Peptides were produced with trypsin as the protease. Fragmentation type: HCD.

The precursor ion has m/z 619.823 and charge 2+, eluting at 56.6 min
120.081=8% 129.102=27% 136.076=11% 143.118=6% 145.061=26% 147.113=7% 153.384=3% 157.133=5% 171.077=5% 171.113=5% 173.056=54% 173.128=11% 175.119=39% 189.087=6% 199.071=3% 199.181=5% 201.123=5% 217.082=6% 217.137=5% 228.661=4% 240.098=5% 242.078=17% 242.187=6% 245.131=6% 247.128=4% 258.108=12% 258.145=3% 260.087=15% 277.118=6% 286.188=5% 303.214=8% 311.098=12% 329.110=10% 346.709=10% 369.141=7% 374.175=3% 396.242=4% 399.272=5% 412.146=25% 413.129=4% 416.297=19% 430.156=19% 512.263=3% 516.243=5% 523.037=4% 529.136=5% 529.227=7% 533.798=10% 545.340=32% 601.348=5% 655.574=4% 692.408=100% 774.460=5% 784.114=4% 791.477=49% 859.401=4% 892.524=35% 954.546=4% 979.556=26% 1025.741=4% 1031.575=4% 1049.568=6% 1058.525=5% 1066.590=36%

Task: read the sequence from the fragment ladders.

The precursor appears at m/z 619.823 with charge 2+; its neutral mass is 1237.631 Da.

y series, C-terminal residue first, counted from water plus a proton (19.018):
y1 175.119: +156.101 = R
y2 303.214: +128.095 = K
y3 416.297: +113.083 = L/I
y4 545.340: +129.043 = E
y5 692.408: +147.068 = F
y6 791.477: +99.069 = V
y7 892.524: +101.047 = T
y8 979.556: +87.032 = S
y9 1066.590: +87.034 = S
Difference between MH+ and the last y ion: 172.05 = a gap that fits D + G (order open)

The b ions, taken from the N-terminus, build up from a proton (1.007):
b? 173.056: +172.049 = a gap that fits D + G (order open)
b? 260.087: +87.031 = S

From these steps alone: {172.049}SSTVFELKR. Mass does not tell L from I, so L stands for either.

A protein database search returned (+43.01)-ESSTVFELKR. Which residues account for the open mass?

(+43.01)-E weighs 172.048, for the gap of 172.049.
Its calculated mass is 1237.630 Da, and the precursor gives 1237.631.

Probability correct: 99%
Matched peaks: 175.119 y(1) +R; 303.214 y(2) +K; 416.297 y(3) +L; 545.340 y(4) +E; 692.408 y(5) +F; 346.709 y(5)++; 791.477 y(6) +V; 396.242 y(6)++; 892.524 y(7) +T; 979.556 y(8) +S; 1066.590 y(9) +S; 533.798 y(9)++; 173.056 b(1) +(+43.01)-E; 260.087 b(2) +S; 286.188 y(2)-NH3; 399.272 y(3)-NH3; 1049.568 y(9)-NH3; 242.078 b(2)-H2O; 329.110 b(3)-H2O; 430.156 b(4)-H2O; 529.227 b(5)-H2O; 145.061 a(1); 171.077 ST-H2O internal; 173.128 TV-CO internal; 189.087 ST internal; 201.123 TV internal; 242.187 LK internal; 277.118 FE internal; 120.081 immonium F